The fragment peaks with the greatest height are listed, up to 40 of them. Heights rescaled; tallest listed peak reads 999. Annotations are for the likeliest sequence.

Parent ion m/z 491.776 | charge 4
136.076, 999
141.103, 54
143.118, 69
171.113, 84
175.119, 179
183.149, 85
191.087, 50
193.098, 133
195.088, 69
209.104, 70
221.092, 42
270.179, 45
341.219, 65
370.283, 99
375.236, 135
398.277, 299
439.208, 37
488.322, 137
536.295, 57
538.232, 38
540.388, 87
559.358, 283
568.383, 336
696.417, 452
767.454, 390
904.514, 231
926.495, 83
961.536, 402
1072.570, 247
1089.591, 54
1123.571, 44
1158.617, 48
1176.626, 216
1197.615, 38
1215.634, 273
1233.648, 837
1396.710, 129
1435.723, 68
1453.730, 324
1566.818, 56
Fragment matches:
| m/z | ion |
|---|---|
| 175.119 | y1 +R |
| 375.236 | y3 +SL |
| 488.322 | y4 +L |
| 559.358 | y5 +A |
| 696.417 | y6 +H |
| 767.454 | y7 +A |
| 904.514 | y8 +H |
| 961.536 | y9 +G |
| 1089.591 | y10 +Q |
| 1176.626 | y11 +S |
| 1233.648 | y12 +G |
| 1396.710 | y13 +Y |
| 1453.730 | y14 +G |
| 1566.818 | y15 +L |
| 398.277 | b4 |
| 568.383 | b6 +LG |
| 1072.570 | y10-NH3 |
| 536.295 | y10-H2O++ |
| 1158.617 | y11-H2O |
| 1215.634 | y12-H2O |
| 1435.723 | y14-H2O |
| 141.103 | b3-H2O++ |
| 370.283 | a4 |
| 540.388 | a6 |
| 143.118 | internal-VA-CO |
| 171.113 | internal-VA |
| 193.098 | internal-GY-CO |
| 195.088 | internal-GH |
| 209.104 | internal-HA |
| 221.092 | internal-GY |
| 341.219 | internal-AVLG |
| 136.076 | imm(Y) |
First choice: KVAVLGYGSQGHAHALSLR [high, 99%]
Modified residues: none
Chemical formula: C87H142N28O24
Theoretical neutral mass: 1963.0752 Da
Share of listed intensity explained: 94%
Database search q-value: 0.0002
Residues whose order the peaks leave open: K1-V4, S17-L18

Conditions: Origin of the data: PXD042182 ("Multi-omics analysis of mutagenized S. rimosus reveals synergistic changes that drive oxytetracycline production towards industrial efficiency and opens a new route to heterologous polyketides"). Sample organism: Streptomyces rimosus subsp. rimosus. Conditions of this sample: material: cells. The peptides result from digestion with trypsin. Recorded on Q Exactive HF. Multiply charged fragments may be listed at their singly charged m/z, since the data were charge-deconvoluted.